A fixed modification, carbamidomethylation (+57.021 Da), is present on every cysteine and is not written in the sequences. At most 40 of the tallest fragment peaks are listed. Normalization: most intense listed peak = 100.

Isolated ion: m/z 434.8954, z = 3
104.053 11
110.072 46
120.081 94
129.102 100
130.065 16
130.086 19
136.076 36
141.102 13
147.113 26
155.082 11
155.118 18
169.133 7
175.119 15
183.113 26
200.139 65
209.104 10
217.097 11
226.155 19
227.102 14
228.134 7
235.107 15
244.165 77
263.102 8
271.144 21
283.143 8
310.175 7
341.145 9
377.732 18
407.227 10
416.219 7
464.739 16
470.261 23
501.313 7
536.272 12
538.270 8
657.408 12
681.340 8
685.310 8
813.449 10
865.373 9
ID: NLFDGSAKPEPK - 0.99
Calculated monoisotopic mass: 1301.6616 Da | Matched intensity: 60% | Backbone bonds with an ion: 6 of 11 | From protein: Protein kinase domain-containing protein (PANT1444_LOCUS2149, A0A7S0E1D5) | Protein's organism: Phaeocystis antarctica | Observed mass: 1301.664 Da
What each peak is: [(129.102, "y1-H2O"), (120.081, "immonium F"), (244.165, "y2"), (200.139, "a2"), (147.113, "y1"), (470.261, "y4"), (226.155, "y2-H2O"), (130.086, "y1-NH3"), (464.739, "y9^2"), (235.107, "internal FD-CO"), (227.102, "internal PE"), (813.449, "y8"), (407.227, "y8^2"), (538.270, "y10^2"), (263.102, "internal FD"), (228.134, "b2")]

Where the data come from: Sample: Phaeocystis antarctica. Tryptic digests of culture proteins; trap and C18 reverse-phase nano-LC (140 min gradient) on a Q Exactive Orbitrap, data-dependent top-10 MS2, label-free. The protein sample was treated with trypsin for digestion. The mass spectrometer used for acquisition was Q Exactive.